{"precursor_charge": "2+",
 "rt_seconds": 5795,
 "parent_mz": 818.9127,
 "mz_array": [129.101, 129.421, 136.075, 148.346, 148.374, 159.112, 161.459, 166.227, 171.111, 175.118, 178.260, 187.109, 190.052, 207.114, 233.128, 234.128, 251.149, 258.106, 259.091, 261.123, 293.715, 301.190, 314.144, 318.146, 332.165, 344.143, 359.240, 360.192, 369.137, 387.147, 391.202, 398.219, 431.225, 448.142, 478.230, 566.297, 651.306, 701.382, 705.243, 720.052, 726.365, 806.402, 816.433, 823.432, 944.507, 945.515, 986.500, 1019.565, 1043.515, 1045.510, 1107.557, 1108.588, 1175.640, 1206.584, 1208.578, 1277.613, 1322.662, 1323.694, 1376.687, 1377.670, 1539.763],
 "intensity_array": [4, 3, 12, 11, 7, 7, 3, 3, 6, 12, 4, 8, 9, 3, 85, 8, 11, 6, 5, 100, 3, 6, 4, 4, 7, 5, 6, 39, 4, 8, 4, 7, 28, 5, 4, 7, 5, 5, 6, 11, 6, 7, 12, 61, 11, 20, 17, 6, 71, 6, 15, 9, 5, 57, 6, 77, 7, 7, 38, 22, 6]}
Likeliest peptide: PYVAYGYPSYSTIR
Probability: 0.90
Precursor error: +10.7 ppm
Specificity: one end was not made by the enzyme
Annotated peaks:
175.118  y1
726.365  y6
823.432  y7
986.500  y8
1043.515  y9
1206.584  y10
1277.613  y11
1376.687  y12
1539.763  y13
261.123  b2
360.192  b3
431.225  b4
651.306  b6
806.402  y7-NH3
233.128  a2
171.111  internal VA
318.146  internal GYP
136.075  imm Y

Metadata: The sample: organism: Saccharomyces cerevisiae. Peptides were generated by digestion with trypsin. Peptides were fragmented with HCD.